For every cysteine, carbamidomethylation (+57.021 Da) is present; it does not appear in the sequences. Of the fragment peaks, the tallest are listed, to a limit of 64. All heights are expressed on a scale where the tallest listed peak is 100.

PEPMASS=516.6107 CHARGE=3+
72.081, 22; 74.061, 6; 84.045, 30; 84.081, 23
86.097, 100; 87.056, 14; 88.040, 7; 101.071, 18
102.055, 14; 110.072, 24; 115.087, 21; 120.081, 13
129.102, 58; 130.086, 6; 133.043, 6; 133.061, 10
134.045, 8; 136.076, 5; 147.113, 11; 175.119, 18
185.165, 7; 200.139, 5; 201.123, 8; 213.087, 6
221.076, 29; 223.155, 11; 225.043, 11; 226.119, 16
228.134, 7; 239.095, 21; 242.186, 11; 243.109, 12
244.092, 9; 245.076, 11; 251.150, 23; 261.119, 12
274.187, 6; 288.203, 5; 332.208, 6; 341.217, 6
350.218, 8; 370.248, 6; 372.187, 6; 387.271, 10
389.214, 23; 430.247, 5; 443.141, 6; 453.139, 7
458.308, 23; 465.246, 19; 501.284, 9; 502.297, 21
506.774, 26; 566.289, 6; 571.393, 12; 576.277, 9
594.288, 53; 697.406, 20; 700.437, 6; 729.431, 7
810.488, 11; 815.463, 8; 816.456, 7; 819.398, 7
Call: HLVDEPQNLIKQN
Estimated confidence: confident, 99%
Alternative assignments: -
Elemental formula: C67H110N20O22 | Calculated monoisotopic mass: 1546.8104 Da | Precursor error: -0.1 ppm | Protein: Albumin (ALB, P02769) | Species: Bos taurus | Stretches of unproven order: H1-L2, P6-Q7, N8-L9
Peak annotations: imm(V) 72.081; imm(E-H2O) 84.045; imm(K-NH3) 84.081; imm(L/I) 86.097; imm(N) 87.056; imm(D) 88.040; imm(Q) 101.071; imm(E) 102.055; imm(H) 110.072; y1 133.061; a2 223.155; y2-H2O 243.109; y2-NH3 244.092; b2 251.150; y2 261.119; b3-H2O 332.208; NLI internal 341.217; b3 350.218; y3-NH3 372.187; y3 389.214; b4 465.246; y4 502.297; a5 566.289; b5-H2O 576.277; b5 594.288; y6 729.431; b7 819.398

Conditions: Species listed for the study: Bos taurus and Mus musculus. Sample details: material: lung tissue; extract: DCP-Bio1 pull-down of cysteine-sulfenylated proteins. Enzyme used for proteolysis: trypsin. Source instrument: Q Exactive Plus.